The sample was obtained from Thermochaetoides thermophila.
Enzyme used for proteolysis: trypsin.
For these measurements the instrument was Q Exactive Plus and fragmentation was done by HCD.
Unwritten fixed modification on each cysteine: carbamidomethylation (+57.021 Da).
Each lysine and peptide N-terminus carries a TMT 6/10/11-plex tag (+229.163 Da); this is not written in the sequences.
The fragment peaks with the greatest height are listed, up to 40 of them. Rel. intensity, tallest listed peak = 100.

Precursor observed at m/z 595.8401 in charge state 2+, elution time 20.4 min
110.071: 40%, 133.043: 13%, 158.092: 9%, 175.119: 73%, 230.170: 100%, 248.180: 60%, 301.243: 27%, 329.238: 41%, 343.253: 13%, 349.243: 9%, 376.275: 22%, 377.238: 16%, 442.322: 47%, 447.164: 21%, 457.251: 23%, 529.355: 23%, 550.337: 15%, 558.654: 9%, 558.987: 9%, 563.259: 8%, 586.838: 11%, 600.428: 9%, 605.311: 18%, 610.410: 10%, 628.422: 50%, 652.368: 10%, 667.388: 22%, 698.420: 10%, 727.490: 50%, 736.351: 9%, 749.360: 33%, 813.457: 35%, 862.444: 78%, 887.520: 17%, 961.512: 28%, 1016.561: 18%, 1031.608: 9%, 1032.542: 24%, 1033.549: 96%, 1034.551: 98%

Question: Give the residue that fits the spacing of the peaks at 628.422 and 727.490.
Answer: Here the gap is 99.068, a match for valine (V) with its residue mass of 99.068.

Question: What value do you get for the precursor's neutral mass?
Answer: 1189.666 Da, found by subtracting 1.00728 from the m/z and multiplying the difference by 2.

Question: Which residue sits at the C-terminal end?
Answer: Arginine, R.

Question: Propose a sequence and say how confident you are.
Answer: VLSVVCER
ID confidence: confident

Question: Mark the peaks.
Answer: y1 (175.12), y4 (563.26), y6 (749.36), y7 (862.44), b1 (329.24), b2 (442.32), b3 (529.36), b4 (628.42), b5 (727.49), b6 (887.52), b7 (1016.56), y1-NH3 (158.09), y3-NH3 (447.16), b4-H2O (610.41), a1 (301.24), a4 (600.43), parent-H2O++ (586.84), imm(C(cam)) (133.04), intact tag (230.17)

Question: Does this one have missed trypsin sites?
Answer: No missed cleavages.